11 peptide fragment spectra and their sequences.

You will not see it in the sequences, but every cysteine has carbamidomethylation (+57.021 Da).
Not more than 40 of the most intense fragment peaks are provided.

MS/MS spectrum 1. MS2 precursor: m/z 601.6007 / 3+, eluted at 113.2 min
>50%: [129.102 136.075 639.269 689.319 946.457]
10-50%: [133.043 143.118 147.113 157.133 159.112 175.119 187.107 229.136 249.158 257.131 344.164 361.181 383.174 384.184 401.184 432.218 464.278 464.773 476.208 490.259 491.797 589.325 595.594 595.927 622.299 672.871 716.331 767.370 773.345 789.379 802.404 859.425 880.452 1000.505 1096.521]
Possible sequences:
- CPNGMFSEIKYDGER, firm, 99%
Mass error: +2.2 ppm
Peak annotations:
mz,ion
133.043,a1+
136.075,Y immonium
175.119,y1+
361.181,y3+
384.184,y6++
432.218,y7-NH3++
476.208,y4+
595.594,p-H2O+++
595.927,p-NH3+++
622.299,y10++
639.269,y5+
716.331,y12++
767.370,y6+
773.345,y13++
880.452,y7+
1096.521,y9+

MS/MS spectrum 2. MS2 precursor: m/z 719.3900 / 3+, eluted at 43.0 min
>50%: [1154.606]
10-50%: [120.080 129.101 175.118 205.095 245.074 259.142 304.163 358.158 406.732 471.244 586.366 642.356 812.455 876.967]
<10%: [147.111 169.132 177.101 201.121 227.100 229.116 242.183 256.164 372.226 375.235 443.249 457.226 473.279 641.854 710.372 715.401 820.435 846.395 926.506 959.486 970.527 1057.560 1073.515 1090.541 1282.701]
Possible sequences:
- FGVVLDEIKPSSAPELQAVR as its M+1 isotope, good, 90%
Peak annotations:
mz,ion
120.080,F immonium
175.118,y1+
177.101,a2+
201.121,int(LD-CO)
205.095,b2+
227.100,int(PE)
229.116,int(LD)
242.183,int(IK)
245.074,int(DE)
256.164,int(GVV)
304.163,b3+
358.158,int(LDE)
406.732,y7++
457.226,int(VLDE)
471.244,int(LDEI)
473.279,y4+
586.366,y5+
641.854,y12++
642.356,y12++ iso1
715.401,y6+
812.455,y7+
820.435,y15++
876.967,y16++
926.506,y17++
970.527,y9+
1057.560,y10+
1154.606,y11+
1282.701,y12+

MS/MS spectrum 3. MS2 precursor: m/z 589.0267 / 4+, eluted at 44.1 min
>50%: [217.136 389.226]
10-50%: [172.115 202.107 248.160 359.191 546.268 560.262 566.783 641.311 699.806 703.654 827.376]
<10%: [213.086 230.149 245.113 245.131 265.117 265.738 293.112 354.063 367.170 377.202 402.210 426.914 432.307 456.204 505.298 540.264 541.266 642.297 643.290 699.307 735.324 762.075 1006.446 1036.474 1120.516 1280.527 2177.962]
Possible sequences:
- MLPDKDCRYALYDATYETK, good, 90%
Mass error: +0.5 ppm
Peak annotations:
mz,ion
217.136,a2+
230.149,y2-H2O+
245.131,b2+
248.160,y2+
359.191,y3-H2O+
377.202,y3+
456.204,int(PDKD)
540.264,y4+
560.262,int(KDCR)
641.311,y5+
703.654,y17+++
827.376,y7+
1006.446,y16++

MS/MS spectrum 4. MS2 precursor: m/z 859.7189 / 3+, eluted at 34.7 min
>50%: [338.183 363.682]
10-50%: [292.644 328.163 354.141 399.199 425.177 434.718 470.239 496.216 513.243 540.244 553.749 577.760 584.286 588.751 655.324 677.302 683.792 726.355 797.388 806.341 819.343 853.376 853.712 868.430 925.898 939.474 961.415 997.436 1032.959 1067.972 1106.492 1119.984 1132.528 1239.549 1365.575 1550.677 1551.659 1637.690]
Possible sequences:
- (ac)-GGGSAAAAAAAAASGGAGSDNSVEHSDYR, good, 90%
Mass error: +8.7 ppm
Peak annotations:
mz,ion
338.183,y2+
354.141,b5-H2O+
425.177,b6-H2O+
496.216,b7-H2O+
540.244,y4+
553.749,y9++
677.302,y5+
806.341,y6+
819.343,y16++
853.712,p-H2O+++
925.898,y19++
961.415,y20++
1067.972,y23++
1106.492,y9+
1239.549,y28++
1365.575,y12+
1550.677,y15+
1637.690,y16+

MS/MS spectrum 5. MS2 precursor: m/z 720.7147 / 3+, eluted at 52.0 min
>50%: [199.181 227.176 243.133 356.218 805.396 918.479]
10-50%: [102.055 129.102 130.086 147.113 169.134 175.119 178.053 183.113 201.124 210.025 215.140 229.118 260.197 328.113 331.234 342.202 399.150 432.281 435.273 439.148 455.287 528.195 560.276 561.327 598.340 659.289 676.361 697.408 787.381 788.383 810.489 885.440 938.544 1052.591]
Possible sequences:
- ILEVLSSSEGNILEDETAIK, firm, 99%
Mass error: +0.6 ppm
Peak annotations:
mz,ion
102.055,E immonium
129.102,y1-H2O+
130.086,y1-NH3+
147.113,y1+
183.113,int(LS-H2O)
199.181,a2+
201.124,int(LS)
215.140,int(LE-CO)
227.176,b2+
229.118,int(EV)
243.133,int(LE)
260.197,y2+
331.234,y3+
342.202,int(LEV)
356.218,b3+
432.281,y4+
455.287,b4+
561.327,y5+
787.381,y7-H2O+
805.396,y7+
918.479,y8+

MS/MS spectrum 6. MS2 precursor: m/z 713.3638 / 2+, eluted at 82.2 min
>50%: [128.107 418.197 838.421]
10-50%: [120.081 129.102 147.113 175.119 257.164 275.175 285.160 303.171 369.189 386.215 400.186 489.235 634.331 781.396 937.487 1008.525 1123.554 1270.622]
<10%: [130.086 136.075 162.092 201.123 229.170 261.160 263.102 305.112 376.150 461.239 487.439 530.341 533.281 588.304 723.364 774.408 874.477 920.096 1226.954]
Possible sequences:
- (ac)-IFDAVGFTFPNR, firm, 99%
Mass error: +2.9 ppm
Peak annotations:
mz,ion
120.081,F immonium
128.107,a1+
175.119,y1+
263.102,int(FD)
275.175,a2+
285.160,b2-H2O+
303.171,b2+
369.189,y3-NH3+
386.215,y3+
400.186,b3-H2O+
418.197,b3+
461.239,a4+
489.235,b4+
533.281,y4+
588.304,b5+
634.331,y5+
781.396,y6+
838.421,y7+
937.487,y8+
1008.525,y9+
1123.554,y10+
1270.622,y11+

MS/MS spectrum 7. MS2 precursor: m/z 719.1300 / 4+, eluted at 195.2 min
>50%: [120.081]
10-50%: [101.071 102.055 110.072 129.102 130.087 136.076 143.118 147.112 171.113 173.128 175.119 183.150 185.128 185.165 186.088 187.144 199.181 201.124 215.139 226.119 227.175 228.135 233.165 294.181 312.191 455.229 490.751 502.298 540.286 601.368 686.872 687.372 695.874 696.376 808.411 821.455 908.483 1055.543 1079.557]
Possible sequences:
- IGRTHTQDAVPLTLGQEFSGYVQQVK as its M+1 isotope, good, 85%
- none of these, speculative, 15%
Peak annotations:
mz,ion
101.071,Q immonium
102.055,E immonium
110.072,H immonium
120.081,F immonium
129.102,y1-H2O+
130.087,y1-NH3+
136.076,Y immonium
143.118,a2+
147.112,y1+
171.113,b2+
186.088,int(GQ)
187.144,int(LT-CO)
215.139,int(LT)
228.135,int(VQ)
294.181,int(PLT-H2O)
312.191,int(PLT)
455.229,b8++
490.751,b9++
502.298,y4+
540.286,b10++
601.368,y5+
686.872,b13-H2O++
687.372,b13-NH3++
695.874,b13++
696.376,b13++ iso1
821.455,y7+
908.483,y8+
1055.543,y9+
1079.557,b10+

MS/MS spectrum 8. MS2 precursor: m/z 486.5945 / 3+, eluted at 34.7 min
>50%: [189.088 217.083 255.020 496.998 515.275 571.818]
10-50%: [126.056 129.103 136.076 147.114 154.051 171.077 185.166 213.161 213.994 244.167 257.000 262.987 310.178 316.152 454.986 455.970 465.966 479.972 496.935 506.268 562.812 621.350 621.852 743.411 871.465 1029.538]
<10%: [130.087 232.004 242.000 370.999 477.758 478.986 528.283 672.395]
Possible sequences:
- SEVLGTQSKAFYK, firm, 99%
Mass error: +3.8 ppm
Peak annotations:
mz,ion
129.103,y1-H2O+
130.087,y1-NH3+
136.076,Y immonium
147.114,y1+
185.166,int(VL-CO)
189.088,a2+
213.161,int(VL)
217.083,b2+
310.178,y2+
316.152,b3+
477.758,y8-H2O++
506.268,y9-H2O++
515.275,y9++
528.283,y4+
562.812,y10-H2O++
571.818,y10++
621.350,y11++
621.852,y11++ iso1
743.411,y6+
871.465,y7+
1029.538,y9+

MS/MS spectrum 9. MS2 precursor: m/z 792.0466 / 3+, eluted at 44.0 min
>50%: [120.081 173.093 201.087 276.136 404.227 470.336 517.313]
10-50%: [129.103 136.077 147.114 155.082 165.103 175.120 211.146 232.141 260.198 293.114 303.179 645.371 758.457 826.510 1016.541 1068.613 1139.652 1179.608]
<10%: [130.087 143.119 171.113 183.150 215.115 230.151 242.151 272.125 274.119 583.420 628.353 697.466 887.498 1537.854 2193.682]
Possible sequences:
- AEAESWYQ(deam)TKYEELQITAGR, good, 95%
Mass error: +2.3 ppm
Peak annotations:
mz,ion
136.077,Y immonium
173.093,a2+
175.120,y1+
201.087,b2+
215.115,y2-NH3+
230.151,int(TK)
232.141,y2+
242.151,int(LQ)
272.125,b3+
274.119,int(SW)
293.114,int(YQ(deam))
303.179,y3+
404.227,y4+
517.313,y5+
645.371,y6+
758.457,y7+
887.498,y8+
1016.541,y9+
1179.608,y10+

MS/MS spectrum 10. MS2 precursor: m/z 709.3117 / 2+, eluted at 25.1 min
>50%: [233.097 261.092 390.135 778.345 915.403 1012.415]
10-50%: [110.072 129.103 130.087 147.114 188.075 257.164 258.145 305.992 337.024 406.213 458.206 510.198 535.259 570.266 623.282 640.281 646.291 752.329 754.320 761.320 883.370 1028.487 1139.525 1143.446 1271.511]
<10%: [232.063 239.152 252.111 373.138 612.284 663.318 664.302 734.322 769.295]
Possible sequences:
- MEELHNQ(deam)EMQK, good, 85%
- MEELHN(deam)QEMQK, speculative, 15%
Mass error: +5.3 ppm
Peak annotations for the first candidate:
mz,ion
110.072,H immonium
129.103,y1-H2O+
130.087,y1-NH3+
147.114,y1+
233.097,a2+
252.111,int(HN)
257.164,y2-H2O+
258.145,y2-NH3+
261.092,b2+
373.138,int(NQ(deam)E)
390.135,b3+
406.213,y3+
458.206,y7++
510.198,int(HNQ(deam)E)
535.259,y4+
570.266,y9-H2O++
612.284,a5+
640.281,b5+
646.291,y5-H2O+
664.302,y5+
754.320,b6+
761.320,y6-NH3+
778.345,y6+
883.370,b7+
915.403,y7+
1012.415,b8+
1028.487,y8+
1139.525,y9-H2O+
1143.446,b9+
1271.511,b10+

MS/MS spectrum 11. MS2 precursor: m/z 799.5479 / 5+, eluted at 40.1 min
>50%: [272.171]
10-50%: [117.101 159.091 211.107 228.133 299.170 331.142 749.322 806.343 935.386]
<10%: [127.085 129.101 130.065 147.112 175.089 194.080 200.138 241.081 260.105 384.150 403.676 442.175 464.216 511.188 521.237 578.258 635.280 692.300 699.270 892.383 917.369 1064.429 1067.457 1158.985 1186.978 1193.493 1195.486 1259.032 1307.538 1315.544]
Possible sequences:
- VQAMQISSEKEEDDNEKRQDPGDNWEEGGGGGGGMEK, good, 90%
Mass error: +0.2 ppm
Peak annotations:
mz,ion
129.101,y1-H2O+
147.112,y1+
159.091,W immonium
200.138,a2+
211.107,b2-NH3+
228.133,b2+
260.105,int(MQ)
299.170,b3+
331.142,int(QAM)
384.150,int(PGDN)
403.676,y10++
464.216,y4+
521.237,y5+
578.258,y6+
635.280,y7+
692.300,y8+
699.270,int(PGDNWE)
749.322,y9+
806.343,y10+
917.369,y11-H2O+
935.386,y11+
1064.429,y12+

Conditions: In terms of species, the sample is from Homo sapiens. Proteins were cut into peptides with trypsin. Which fragmentation method? HCD.